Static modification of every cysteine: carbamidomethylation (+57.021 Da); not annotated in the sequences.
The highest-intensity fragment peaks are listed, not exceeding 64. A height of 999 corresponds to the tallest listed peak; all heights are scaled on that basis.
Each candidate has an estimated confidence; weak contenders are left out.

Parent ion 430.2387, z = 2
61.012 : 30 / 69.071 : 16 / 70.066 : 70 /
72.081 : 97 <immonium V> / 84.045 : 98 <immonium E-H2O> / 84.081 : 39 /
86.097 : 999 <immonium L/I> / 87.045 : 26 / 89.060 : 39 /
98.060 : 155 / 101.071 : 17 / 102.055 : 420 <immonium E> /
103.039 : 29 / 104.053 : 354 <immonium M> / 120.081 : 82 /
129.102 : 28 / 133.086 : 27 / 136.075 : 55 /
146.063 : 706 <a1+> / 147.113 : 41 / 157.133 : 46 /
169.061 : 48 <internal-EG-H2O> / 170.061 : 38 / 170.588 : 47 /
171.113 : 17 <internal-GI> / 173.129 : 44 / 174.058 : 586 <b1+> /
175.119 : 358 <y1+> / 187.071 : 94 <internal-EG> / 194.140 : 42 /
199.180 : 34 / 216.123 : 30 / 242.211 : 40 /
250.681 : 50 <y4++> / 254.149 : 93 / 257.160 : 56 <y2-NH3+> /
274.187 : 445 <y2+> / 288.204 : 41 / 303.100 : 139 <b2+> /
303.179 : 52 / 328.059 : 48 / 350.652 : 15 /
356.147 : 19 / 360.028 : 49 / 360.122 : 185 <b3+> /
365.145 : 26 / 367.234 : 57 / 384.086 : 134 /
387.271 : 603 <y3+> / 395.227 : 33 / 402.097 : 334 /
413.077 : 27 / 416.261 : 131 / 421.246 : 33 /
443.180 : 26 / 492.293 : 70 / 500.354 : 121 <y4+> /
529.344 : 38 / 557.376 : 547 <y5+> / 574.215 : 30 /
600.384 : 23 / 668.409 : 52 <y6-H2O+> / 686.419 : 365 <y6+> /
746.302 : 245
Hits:
1) [Acetyl]-MEGIIVR - 0.99
Elemental formula: C37H66N10O11S
Precursor mass error: -0.6 ppm
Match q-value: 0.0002
Source protein: OVARIAN TUMOR DOMAIN-containing deubiquitinating enzyme 2 (OTU2, Q9LPT6)
Location: 1-7
Species: Arabidopsis thaliana
Stretches of unproven order: none

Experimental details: The sample was obtained from Arabidopsis thaliana. Recorded for this sample: strain: Col-0; material: root; treatment: biotin 150 µM, 1 h; extract: streptavidin pull-down of biotinylated proteins. Cleavage enzyme: trypsin. Instrument of acquisition: Q Exactive HF. Note that fragments of known charge are reported as if singly charged.